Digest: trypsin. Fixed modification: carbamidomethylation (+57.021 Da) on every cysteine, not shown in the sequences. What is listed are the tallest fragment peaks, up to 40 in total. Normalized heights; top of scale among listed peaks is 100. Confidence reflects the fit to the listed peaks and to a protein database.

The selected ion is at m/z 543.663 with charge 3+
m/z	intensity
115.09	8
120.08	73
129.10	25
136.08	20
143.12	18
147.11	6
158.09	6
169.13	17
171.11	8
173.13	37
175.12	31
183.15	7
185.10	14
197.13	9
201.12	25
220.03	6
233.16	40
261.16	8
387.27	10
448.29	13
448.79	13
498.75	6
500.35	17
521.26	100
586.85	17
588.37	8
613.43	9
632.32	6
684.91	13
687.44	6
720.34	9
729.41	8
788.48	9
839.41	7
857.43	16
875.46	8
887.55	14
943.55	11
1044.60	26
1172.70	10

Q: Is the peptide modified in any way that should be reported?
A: Modifications to report: none.

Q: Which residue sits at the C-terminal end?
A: Arginine (R).

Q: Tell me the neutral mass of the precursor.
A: The expression (m/z − 1.00728) × 3 evaluates to 1627.967 Da.

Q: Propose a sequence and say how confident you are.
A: FLPVKTTNDLLLVR (prob. 99%)

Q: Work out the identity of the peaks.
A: y1 175.12; y3 387.27; y4 500.35; y5 613.43; y8 943.55; y9 1044.60; y10 1172.70; y10 2+ 586.85; y12 2+ 684.91; b2 261.16; y1-NH3 158.09; a2 233.16; imm. F 120.08